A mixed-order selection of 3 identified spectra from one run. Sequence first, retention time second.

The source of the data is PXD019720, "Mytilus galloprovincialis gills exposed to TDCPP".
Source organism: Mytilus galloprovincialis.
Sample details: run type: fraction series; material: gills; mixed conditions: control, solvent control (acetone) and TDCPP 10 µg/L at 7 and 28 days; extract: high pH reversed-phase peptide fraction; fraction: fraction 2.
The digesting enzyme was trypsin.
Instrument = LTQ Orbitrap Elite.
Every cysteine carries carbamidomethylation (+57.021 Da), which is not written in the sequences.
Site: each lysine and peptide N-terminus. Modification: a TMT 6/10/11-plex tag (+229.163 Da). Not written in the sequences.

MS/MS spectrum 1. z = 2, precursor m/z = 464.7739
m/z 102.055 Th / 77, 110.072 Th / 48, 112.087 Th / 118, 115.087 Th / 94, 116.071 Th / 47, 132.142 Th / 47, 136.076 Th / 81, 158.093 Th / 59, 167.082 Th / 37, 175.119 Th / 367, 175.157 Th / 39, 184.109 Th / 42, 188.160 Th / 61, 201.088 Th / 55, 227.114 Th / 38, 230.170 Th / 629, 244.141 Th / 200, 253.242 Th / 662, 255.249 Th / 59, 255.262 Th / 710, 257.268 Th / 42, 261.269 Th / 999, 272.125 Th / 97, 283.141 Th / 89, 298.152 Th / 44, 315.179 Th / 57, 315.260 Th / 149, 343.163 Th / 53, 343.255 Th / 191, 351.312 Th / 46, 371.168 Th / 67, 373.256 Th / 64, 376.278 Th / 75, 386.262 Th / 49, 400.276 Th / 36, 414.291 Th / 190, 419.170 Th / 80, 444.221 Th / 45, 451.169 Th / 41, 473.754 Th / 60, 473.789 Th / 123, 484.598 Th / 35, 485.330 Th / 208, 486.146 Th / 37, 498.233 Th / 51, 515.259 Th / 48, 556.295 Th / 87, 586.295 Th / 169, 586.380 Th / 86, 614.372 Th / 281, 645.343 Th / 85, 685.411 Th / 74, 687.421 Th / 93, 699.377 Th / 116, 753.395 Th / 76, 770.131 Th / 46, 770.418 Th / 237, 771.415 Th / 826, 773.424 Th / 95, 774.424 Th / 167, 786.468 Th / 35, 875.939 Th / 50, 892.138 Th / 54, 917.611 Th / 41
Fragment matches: 175.119 y(1), 244.141 y(2), 315.179 y(3), 444.221 y(4), 515.259 y(5), 586.295 y(6), 343.255 b(1), 414.291 b(2), 485.330 b(3), 614.372 b(4), 685.411 b(5), 158.093 y(1)-NH3, 227.114 y(2)-NH3, 298.152 y(3)-NH3, 498.233 y(5)-NH3, 315.260 a(1), 586.380 a(4), 272.125 int(AAE), 343.163 int(AAEA), 102.055 E immonium, 112.087 R-NH3 immonium, 230.170 tag ion
Proposed sequence: IAAEAS(-h2o)R (0.90)
RT (min): 40.8

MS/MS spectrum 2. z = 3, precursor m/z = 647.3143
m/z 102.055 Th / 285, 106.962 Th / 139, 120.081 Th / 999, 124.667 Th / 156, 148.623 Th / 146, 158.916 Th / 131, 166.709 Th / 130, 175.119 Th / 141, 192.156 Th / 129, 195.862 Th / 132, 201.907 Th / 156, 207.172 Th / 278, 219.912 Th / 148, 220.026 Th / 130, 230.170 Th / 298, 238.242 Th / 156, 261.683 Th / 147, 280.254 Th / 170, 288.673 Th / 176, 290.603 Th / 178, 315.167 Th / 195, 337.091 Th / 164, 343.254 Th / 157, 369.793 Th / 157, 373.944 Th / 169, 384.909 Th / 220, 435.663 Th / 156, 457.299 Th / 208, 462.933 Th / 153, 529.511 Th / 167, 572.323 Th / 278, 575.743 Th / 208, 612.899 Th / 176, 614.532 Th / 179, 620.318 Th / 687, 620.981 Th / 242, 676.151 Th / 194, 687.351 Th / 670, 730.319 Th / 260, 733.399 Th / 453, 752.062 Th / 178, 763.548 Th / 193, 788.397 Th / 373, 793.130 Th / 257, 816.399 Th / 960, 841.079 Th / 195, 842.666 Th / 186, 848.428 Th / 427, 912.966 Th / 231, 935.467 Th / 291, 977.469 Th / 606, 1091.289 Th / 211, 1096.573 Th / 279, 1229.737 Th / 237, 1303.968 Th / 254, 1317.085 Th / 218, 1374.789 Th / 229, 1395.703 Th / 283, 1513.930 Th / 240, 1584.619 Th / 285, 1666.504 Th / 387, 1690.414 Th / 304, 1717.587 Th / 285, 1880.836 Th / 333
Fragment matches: 175.119 y(1), 620.318 y(5), 733.399 y(6), 848.428 y(7), 977.469 y(8), 343.254 b(1), 457.299 b(2), 572.323 b(3), 687.351 b(4), 816.399 b(5), 788.397 a(5), 315.167 int(TNV), 102.055 E immonium, 120.081 F immonium, 230.170 tag ion
Proposed sequence: INN(deam)DEFEDLTNVMR (0.95)
RT (min): 179.1

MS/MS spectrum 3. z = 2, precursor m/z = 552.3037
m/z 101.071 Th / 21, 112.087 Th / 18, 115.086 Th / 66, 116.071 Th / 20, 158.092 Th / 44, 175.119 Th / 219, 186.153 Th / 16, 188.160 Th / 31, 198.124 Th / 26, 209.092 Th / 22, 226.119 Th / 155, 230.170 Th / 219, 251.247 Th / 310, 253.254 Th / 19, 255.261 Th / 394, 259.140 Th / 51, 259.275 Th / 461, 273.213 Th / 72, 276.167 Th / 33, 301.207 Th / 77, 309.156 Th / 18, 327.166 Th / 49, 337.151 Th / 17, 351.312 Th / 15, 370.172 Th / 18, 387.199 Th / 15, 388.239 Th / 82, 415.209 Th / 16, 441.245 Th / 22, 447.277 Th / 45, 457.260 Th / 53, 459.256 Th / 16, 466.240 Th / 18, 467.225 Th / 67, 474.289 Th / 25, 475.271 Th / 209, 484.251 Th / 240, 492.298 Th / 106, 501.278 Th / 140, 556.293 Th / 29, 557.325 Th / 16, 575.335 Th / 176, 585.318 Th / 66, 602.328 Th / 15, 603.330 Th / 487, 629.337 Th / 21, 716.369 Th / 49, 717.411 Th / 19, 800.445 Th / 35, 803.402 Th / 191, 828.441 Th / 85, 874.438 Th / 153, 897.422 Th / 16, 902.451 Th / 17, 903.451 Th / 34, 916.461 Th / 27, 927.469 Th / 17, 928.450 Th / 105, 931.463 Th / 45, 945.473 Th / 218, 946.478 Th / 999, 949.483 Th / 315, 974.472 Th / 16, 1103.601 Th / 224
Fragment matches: 175.119 y(1), 276.167 y(2), 501.278 y(4), 629.337 y(5), 716.369 y(6), 803.402 y(7), 301.207 b(1), 388.239 b(2), 475.271 b(3), 603.330 b(4), 828.441 b(6), 158.092 y(1)-NH3, 259.140 y(2)-NH3, 387.199 y(3)-NH3, 484.251 y(4)-NH3, 457.260 b(3)-H2O, 585.318 b(4)-H2O, 273.213 a(1), 447.277 a(3), 575.335 a(4), 800.445 a(6), 1103.601 p, 309.156 int(PQT-H2O), 327.166 int(PQT), 101.071 Q immonium, 112.087 R-NH3 immonium, 230.170 tag ion
Proposed sequence: ASSQPQTR (0.99)
RT (min): 17.4